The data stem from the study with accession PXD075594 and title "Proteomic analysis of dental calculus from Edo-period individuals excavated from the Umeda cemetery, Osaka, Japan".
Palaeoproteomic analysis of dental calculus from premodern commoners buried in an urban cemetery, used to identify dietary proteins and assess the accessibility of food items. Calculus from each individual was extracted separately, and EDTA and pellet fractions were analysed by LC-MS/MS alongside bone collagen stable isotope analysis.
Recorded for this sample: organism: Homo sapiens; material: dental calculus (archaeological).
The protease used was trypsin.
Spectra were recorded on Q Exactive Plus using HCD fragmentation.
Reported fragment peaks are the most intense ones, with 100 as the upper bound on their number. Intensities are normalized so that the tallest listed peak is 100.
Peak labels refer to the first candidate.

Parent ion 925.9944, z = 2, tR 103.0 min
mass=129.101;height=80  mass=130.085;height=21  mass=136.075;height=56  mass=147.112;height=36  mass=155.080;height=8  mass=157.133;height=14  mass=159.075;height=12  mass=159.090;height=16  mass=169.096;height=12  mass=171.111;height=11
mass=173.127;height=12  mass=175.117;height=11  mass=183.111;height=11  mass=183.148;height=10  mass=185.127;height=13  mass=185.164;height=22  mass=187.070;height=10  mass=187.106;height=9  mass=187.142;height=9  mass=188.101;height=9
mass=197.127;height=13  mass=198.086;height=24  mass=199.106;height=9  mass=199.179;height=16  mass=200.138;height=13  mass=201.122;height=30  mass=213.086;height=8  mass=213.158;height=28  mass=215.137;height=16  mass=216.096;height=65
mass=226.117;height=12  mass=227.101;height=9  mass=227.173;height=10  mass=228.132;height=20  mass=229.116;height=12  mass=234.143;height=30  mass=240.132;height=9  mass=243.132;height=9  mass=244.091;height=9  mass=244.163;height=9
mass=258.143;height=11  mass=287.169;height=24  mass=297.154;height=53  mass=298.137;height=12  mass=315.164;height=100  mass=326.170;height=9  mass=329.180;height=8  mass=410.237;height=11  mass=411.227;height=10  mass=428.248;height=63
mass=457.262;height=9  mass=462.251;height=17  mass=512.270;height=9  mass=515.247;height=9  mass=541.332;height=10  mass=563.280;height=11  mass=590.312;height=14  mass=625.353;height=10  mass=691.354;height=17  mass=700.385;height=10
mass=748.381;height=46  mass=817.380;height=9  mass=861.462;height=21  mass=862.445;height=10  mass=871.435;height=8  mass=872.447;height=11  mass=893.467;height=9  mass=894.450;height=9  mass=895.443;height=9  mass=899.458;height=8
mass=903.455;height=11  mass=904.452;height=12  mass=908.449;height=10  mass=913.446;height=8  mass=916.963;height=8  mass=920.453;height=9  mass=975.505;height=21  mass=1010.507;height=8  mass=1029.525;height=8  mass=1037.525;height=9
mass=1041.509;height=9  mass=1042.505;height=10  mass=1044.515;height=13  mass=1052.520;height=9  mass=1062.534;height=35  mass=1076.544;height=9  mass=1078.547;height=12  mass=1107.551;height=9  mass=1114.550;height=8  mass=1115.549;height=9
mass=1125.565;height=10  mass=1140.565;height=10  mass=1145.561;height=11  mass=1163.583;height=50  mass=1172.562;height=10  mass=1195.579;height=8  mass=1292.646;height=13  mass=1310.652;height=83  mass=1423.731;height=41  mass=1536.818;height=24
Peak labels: y1-H2O (129.101), y1-NH3 (130.085), y1 (147.112), int. GT (159.075), int. LG (171.111), int. TV-CO (173.127), int. TV-H2O (183.111), int. VL-CO (185.164), a2 (188.101), b2-H2O (198.086), int. LI-CO (199.179), int. NL-CO (200.138), int. TV (201.122), int. VL (213.158), b2 (216.096), int. LI (227.173), int. NL (228.132), int. DI (229.116), y2 (234.143), int. QD (244.091), a3 (287.169), b3-H2O (297.154), b3-NH3 (298.137), b3 (315.164), b4-H2O (410.237), b4 (428.248), y4 (462.251), b5 (541.332), y5 (590.312), y6 (691.354), y7 (748.381), y8 (861.462), y9 (975.505), y10 (1062.534), y11 (1163.583), y12-H2O (1292.646), y12 (1310.652), y13 (1423.731), y14 (1536.818)
Top hit: NTVLIFTSNLGTQDISK
ID confidence: confident
Chemical formula: C81H135N21O28 | Error: -2.3 ppm | Intensity explained: 63% | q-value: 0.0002 | Residues the ladder does not order: N1-T2, D14-I15